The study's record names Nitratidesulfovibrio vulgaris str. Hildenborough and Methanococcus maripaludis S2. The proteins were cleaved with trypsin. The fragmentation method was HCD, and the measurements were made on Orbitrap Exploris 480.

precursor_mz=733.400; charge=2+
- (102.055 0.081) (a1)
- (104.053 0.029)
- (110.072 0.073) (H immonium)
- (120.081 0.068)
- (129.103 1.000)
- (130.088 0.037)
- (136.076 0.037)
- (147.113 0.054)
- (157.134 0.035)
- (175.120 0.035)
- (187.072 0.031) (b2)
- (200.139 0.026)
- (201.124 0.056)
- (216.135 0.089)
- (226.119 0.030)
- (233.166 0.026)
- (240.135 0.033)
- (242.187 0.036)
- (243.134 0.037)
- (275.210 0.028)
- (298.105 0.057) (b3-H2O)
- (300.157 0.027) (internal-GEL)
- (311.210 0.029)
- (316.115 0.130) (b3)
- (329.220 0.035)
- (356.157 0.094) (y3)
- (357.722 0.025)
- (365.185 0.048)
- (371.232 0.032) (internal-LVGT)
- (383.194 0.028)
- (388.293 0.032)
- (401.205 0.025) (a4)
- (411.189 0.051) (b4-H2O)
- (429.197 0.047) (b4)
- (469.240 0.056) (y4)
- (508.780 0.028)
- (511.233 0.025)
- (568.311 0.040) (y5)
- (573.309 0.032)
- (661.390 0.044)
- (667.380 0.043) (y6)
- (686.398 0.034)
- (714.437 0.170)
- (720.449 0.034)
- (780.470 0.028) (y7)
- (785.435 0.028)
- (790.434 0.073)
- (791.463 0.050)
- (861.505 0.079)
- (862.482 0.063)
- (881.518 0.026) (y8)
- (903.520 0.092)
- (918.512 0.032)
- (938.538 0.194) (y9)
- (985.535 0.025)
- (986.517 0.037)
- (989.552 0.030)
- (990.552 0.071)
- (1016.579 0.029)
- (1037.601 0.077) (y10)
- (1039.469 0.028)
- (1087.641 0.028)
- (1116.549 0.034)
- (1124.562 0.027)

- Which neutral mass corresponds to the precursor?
  Applying (m/z − 1.00728) × 2 yields 1464.785 Da.

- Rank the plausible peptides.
  EGELVGTIVVLHAE
Conf.: 0.99

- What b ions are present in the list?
  b2, b3 and b4.

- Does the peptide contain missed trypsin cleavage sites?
  Zero missed sites.